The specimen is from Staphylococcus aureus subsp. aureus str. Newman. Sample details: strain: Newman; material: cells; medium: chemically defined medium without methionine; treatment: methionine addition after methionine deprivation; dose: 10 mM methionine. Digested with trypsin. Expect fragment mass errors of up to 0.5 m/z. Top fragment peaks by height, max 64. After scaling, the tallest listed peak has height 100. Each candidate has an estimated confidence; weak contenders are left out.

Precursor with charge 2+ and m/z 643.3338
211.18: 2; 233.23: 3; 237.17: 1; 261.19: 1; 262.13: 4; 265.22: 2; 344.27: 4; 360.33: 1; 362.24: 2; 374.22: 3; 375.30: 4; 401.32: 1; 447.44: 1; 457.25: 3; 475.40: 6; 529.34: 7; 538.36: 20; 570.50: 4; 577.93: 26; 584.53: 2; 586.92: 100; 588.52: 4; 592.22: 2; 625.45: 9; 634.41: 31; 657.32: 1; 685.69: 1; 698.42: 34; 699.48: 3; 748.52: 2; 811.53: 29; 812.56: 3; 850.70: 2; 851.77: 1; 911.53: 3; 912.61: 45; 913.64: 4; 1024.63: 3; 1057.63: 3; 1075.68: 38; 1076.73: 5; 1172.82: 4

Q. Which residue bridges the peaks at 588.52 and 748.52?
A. The observed gap, 160.00, agrees with the residue mass of cysteine (C) with carbamidomethylation, 160.03.

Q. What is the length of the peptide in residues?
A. 10 residues long.

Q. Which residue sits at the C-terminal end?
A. Arginine, i.e. R.

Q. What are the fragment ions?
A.
- 262.13: y2
- 375.30: y3
- 538.36: y4
- 698.42: y5
- 811.53: y6
- 912.61: y7
- 1075.68: y8
- 1172.82: y9
- 586.92: y9 2+
- 374.22: b3
- 475.40: b4
- 588.52: b5
- 748.52: b6
- 911.53: b7
- 1024.63: b8
- 1057.63: y8-H2O
- 529.34: y8-H2O 2+
- 577.93: y9-H2O 2+
- 457.25: b4-H2O
- 570.50: b5-H2O
- 634.41: p-H2O 2+
- 699.48: y5 isotope
- 812.56: y6 isotope
- 913.64: y7 isotope
- 1076.73: y8 isotope

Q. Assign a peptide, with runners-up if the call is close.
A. LPYTLC(+57.02)YISR (prob. 0.99)

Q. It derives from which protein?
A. Lipid II:glycine glycyltransferase (femX, P0C1Q0), residues 65 to 74; it is shared, with other genes numbering 1.

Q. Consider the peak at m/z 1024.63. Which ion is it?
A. m/z 1024.63 is labelled b8, which refers to the first 8 residues (LPYTLCYI), charge 1+.